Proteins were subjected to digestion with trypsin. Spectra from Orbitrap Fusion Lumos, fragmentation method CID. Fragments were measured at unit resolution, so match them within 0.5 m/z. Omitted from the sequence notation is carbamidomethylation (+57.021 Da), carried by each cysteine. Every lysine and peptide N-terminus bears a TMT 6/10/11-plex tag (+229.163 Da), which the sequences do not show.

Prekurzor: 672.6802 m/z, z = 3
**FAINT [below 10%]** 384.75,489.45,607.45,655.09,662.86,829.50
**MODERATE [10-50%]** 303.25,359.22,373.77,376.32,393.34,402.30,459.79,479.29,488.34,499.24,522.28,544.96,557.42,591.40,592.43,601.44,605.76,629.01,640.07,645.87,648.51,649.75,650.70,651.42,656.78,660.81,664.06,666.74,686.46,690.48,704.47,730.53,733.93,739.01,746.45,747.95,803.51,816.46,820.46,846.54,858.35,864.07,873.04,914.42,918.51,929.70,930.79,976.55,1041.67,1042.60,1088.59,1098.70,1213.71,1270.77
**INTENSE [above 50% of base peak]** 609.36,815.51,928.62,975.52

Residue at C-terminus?
Residue: arginine (R).

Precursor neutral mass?
Neutral mass = 3 × (m/z − 1.00728) = 2015.019 Da.

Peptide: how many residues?
Number of residues: 16.

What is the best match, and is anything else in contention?
VIDEELLGDGHSYSPR (99%)

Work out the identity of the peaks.
b5 815.51 | y9 975.52 | b6 928.62 | y5 609.36 | y4 522.28 | y10²⁺ 544.96 | parent-H2O³⁺ 666.74 | b3 557.42 | y7 803.51 | y9²⁺ 488.34 | b12²⁺ 747.95 | y13²⁺ 730.53 | b11²⁺ 704.47 | b7 1041.67 | b6 13C 929.70 | b9 1213.71 | y10 1088.59 | y11²⁺ 601.44 | y6 746.45 | y8 918.51 | y7²⁺ 402.30 | b4 686.46 | b7 13C 1042.60 | b10 1270.77 | b14²⁺ 873.04 | y9 13C 976.55 | b13-H2O²⁺ 820.46 | b8 1098.70 | b5 13C 816.46 | b14-H2O²⁺ 864.07 | b12-H2O²⁺ 739.01 | y3 359.22 | y8²⁺ 459.79 | y5-H2O 591.40 | y6²⁺ 373.77 | b9²⁺ 607.45 | b13²⁺ 829.50

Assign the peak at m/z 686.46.
m/z 686.46 is b4: the first 4 residues (VIDE), charge 1+.

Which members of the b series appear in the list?
b3, b4, b5, b6, b7, b8, b9, b10, b11, b12, b13 and b14.